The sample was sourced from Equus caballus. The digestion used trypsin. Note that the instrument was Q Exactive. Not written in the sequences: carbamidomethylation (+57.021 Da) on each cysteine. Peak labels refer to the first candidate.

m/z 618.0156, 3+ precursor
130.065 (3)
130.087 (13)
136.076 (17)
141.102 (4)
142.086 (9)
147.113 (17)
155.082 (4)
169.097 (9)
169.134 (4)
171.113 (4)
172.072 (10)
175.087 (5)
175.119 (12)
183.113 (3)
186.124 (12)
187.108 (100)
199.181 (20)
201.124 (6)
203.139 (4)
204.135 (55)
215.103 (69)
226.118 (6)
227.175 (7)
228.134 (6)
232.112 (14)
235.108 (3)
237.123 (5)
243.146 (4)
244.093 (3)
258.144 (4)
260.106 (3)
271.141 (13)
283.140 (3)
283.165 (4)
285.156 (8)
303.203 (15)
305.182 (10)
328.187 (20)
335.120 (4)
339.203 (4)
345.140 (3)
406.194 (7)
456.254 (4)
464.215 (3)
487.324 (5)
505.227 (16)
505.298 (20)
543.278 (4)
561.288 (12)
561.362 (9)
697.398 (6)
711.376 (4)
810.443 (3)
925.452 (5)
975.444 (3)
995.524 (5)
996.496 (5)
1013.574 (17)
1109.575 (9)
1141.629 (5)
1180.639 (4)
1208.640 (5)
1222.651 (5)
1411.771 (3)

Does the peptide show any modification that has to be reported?
No modification to report.

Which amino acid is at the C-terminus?
That is lysine (K).

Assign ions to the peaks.
147.113 is y1 +K, 204.135 is y2 +G, 303.203 is y3 +V, 487.324 is y5 +AL, 1013.574 is y10, 1141.629 is y11 +Q, 1411.771 is y14 +NGV, 215.103 is b2 +DV, 328.187 is b3 +L, 130.087 is y1-17, 186.124 is y2-18, 187.108 is a2, 172.072 is int. NG, 199.181 is int. LL-28, 226.118 is int. QP, 227.175 is int. LL, 228.134 is int. LN, 271.141 is int. NGV, 285.156 is int. LNG

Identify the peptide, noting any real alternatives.
DVLLNGVQPSRADALVGK
Certainty: 0.99

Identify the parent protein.
Complement C3 (C3, A0A9L0RG95), residues 378 to 395.

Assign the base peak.
m/z: 187.108 | Ion: a2 | Description: the first 2 residues (DV), charge 1+, minus CO

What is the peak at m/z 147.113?
m/z 147.113 is due to y1, that is, the last residue (K), charge 1+.

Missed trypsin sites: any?
The enzyme failed to cut after R11, giving a count of 1.